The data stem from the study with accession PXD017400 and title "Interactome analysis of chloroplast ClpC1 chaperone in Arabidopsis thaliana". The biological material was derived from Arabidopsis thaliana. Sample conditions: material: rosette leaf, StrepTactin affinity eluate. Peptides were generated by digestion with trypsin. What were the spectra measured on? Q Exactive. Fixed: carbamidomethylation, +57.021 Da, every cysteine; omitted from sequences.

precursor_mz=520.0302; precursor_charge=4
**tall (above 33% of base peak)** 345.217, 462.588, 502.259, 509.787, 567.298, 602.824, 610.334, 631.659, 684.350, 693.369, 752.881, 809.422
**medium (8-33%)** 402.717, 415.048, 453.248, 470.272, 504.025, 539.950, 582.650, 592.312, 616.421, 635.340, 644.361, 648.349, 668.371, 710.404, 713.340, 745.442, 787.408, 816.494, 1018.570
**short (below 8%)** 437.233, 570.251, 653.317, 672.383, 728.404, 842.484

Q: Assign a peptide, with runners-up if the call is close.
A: ALM[Oxidation]KLHYADLTDASSLRR
Match confidence: 99%

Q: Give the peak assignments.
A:
402.717	y7²⁺
453.248	y8²⁺
1018.570	y9
509.787	y9²⁺
567.298	y10²⁺
602.824	y11²⁺
684.350	y12²⁺
752.881	y13²⁺
502.259	y13³⁺
809.422	y14²⁺
539.950	y14³⁺
582.650	y15³⁺
631.659	y16³⁺
710.404	b6
437.233	b7²⁺
672.383	y6-NH3
787.408	y7-NH3
693.369	b6-NH3
504.025	p-CH4SO⁴⁺